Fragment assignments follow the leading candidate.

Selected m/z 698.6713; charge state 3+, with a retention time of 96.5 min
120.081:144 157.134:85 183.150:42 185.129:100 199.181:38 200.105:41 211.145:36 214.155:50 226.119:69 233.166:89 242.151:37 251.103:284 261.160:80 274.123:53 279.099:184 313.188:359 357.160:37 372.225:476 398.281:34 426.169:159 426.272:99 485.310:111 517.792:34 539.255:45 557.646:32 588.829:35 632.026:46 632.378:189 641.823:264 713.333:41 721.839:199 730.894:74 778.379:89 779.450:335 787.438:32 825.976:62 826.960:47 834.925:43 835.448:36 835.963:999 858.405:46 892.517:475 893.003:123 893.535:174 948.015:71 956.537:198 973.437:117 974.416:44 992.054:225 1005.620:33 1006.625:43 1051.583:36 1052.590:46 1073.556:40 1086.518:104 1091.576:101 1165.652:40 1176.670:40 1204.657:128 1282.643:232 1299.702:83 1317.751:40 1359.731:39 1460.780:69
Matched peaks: {"858.41": "y7", "973.44": "y8 +D", "1086.52": "y9 +I", "1282.64": "y11 +PV", "641.82": "y11^2", "721.84": "y12^2 +C(cam)", "778.38": "y13^2 +I", "834.93": "y14^2 +I", "279.10": "b2 +DY", "426.17": "b3 +F", "539.26": "b4 +I", "713.33": "y12-17^2", "251.10": "a2", "357.16": "C(cam)PV internal", "120.08": "imm. F"}
Best hit: DYFIIC(cam)PVIDMASHWAR (confidence 0.99)
PTMs: carbamidomethylation on C6
Error: +2.8 ppm
Explained intensity: 26%
Cleavages seen: 8 of 16
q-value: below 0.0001
Observed mass: 2092.992 Da

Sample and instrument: The peptides result from digestion with trypsin. Peptides were fragmented with HCD and the spectra were recorded on Orbitrap Fusion Lumos.